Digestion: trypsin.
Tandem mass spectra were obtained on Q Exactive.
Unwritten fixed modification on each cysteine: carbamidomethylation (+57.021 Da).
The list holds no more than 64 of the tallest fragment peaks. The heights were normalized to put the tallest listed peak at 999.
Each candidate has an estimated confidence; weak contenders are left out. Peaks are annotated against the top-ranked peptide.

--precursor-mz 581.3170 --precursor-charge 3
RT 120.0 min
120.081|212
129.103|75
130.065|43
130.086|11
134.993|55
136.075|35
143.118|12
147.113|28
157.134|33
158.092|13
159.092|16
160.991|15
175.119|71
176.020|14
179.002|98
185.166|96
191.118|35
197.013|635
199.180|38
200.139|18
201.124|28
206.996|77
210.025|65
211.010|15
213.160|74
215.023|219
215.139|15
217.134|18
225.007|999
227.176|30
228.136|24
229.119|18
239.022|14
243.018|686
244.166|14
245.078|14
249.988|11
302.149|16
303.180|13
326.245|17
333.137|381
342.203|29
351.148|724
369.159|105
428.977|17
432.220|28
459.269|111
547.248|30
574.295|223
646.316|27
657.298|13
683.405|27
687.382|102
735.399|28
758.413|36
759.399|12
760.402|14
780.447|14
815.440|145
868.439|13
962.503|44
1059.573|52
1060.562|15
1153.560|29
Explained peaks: 175.119 is y1 | 459.269 is y4 | 574.295 is y5 | 687.382 is y6 | 758.413 is y7 | 815.440 is y8 | 962.503 is y9 | 1059.573 is y10 | 213.160 is b2 | 326.245 is b3 | 683.405 is b6 | 780.447 is b7 | 158.092 is y1-NH3 | 185.166 is a2 | 302.149 is int. PFG | 342.203 is int. LLD | 120.081 is F immonium
Candidates: {"VLLLDEPFGALDANVR": "good, 90%"}
Mods: none | Intensity explained: 21% | Cleavages seen: 10 of 15 | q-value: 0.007 | Precursor neutral mass: 1740.929 Da | Order not fixed by the main ion series: V1-L2, L4-E6, A13-V15